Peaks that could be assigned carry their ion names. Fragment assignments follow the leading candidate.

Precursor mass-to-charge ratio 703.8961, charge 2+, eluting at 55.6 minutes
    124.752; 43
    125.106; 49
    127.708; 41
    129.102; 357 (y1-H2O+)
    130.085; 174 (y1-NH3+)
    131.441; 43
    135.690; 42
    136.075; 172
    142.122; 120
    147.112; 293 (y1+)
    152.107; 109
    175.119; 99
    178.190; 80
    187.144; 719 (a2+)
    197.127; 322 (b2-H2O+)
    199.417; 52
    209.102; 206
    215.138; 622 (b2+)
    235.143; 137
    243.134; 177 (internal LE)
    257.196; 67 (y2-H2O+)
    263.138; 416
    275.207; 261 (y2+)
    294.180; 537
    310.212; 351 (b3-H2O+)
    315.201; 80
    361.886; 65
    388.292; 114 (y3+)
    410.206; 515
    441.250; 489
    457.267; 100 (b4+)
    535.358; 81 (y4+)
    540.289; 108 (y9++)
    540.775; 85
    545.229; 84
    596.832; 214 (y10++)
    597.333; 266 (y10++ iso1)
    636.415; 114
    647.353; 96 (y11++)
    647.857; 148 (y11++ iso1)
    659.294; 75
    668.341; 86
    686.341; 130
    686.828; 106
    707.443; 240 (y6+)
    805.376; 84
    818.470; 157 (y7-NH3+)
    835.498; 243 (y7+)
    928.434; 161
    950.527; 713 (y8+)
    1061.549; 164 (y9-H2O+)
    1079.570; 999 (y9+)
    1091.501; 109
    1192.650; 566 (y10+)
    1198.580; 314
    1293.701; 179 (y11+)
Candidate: LTLEDQATFIKK - 0.99
Mods: none
Chemical formula: C64H107N15O20
Monoisotopic mass: 1405.7817 Da
Mass error: -2.9 ppm
Organism: Homo sapiens
Observed mass: 1405.778 Da
Order not shown by the fragments: A7-T8

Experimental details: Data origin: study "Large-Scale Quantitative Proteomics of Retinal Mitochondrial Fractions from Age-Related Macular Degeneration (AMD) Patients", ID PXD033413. The biological material was derived from Homo sapiens. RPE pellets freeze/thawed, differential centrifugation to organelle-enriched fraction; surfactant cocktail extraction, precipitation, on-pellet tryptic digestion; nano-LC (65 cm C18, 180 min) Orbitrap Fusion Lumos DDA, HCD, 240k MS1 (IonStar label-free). Conditions of this sample: material: retinal pigment epithelium, organelle-enriched fraction; clinical group: no AMD (Minnesota Grading System stage 1). The digesting enzyme was trypsin. MS/MS acquired on Orbitrap Fusion Lumos.